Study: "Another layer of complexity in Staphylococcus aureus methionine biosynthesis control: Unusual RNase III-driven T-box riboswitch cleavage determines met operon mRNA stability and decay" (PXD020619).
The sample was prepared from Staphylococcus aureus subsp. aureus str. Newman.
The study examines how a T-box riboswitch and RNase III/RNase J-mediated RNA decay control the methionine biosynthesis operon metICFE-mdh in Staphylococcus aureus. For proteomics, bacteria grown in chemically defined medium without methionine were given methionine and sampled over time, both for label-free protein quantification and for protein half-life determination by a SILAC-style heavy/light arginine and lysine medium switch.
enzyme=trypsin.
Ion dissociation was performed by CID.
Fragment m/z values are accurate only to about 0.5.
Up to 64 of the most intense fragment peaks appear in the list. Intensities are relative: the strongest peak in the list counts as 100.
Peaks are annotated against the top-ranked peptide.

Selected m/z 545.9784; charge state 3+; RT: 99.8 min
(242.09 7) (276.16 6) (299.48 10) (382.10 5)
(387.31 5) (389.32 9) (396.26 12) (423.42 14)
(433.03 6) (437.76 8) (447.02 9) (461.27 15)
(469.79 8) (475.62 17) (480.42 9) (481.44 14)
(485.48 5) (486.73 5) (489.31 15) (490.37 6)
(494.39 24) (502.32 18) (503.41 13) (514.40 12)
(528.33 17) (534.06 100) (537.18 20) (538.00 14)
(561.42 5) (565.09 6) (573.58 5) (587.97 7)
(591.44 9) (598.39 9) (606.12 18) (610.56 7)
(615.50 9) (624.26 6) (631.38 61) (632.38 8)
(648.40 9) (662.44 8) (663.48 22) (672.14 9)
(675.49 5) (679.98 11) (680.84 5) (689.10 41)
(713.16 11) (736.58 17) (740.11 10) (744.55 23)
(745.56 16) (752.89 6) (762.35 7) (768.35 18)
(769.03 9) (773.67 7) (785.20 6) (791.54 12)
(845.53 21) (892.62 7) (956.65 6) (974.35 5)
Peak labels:
276.16  y2
389.32  y3
502.32  y4
631.38  y5
744.55  y6
845.53  y7
423.42  y7²⁺
242.09  b2
490.37  b4
591.44  b5
662.44  b6
791.54  b7
396.26  b7²⁺
892.62  b8
447.02  b8²⁺
689.10  y12-H2O²⁺
387.31  b7-H2O²⁺
437.76  b8-H2O²⁺
494.39  b9-H2O²⁺
615.50  b11-H2O²⁺
672.14  b12-H2O²⁺
736.58  b13-H2O²⁺
632.38  y5 iso1
Peptide matches:
1) LKTFTAETLELLEK (0.99)
PTMs: none
Elemental formula: C75H126N16O24
Monoisotopic mass: 1634.9131 Da
Error: +0.2 ppm
Explained intensity: 41%
Bond coverage: 10 of 13
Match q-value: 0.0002
Neutral mass: 1634.913 Da
Residues the ladder does not order: L1-K2, T3-F4, E13-K14